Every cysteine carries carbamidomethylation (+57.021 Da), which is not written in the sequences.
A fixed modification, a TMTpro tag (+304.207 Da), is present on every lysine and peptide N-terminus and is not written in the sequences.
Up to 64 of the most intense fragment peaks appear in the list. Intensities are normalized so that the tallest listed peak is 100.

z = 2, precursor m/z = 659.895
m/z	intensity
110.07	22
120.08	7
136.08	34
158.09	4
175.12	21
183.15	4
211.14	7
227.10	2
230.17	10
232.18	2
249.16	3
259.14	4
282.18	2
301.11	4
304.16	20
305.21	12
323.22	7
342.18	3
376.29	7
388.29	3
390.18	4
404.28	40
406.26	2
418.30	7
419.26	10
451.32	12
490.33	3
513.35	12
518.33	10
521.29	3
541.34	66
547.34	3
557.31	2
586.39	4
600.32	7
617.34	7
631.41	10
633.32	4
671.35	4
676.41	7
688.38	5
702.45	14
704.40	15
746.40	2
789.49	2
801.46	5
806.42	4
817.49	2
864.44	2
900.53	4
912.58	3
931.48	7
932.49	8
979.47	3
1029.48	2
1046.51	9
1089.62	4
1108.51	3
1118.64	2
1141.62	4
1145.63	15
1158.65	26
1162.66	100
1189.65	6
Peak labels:
y(1) +R 175.12
y(5) 617.34
y(6) +A 688.38
y(7) +I 801.46
y(8) +V 900.53
b(1) +N 419.26
b(2) +V 518.33
b(3) +I 631.41
b(4) +A 702.45
b(6) +PL 912.58
y(1)-NH3 158.09
y(2)-NH3 259.14
y(3)-NH3 390.18
y(5)-NH3 600.32
y(6)-NH3 671.35
a(2) 490.33
cleaved tag 305.21
Suggested sequence: NVIAPLMTR
P(correct): 99%
Modifications: only the fixed ones | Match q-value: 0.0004 | Precursor neutral mass: 1317.775 Da | Residues the ladder does not order: P5-L6, M7-T8

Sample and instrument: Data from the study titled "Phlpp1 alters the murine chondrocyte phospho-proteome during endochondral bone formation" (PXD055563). Sample origin: Mus musculus. Sample details: material: chondrocytes; extract: total protein (unenriched); fraction: 03. The proteins were cleaved with trypsin. The instrument used was Orbitrap Fusion Lumos.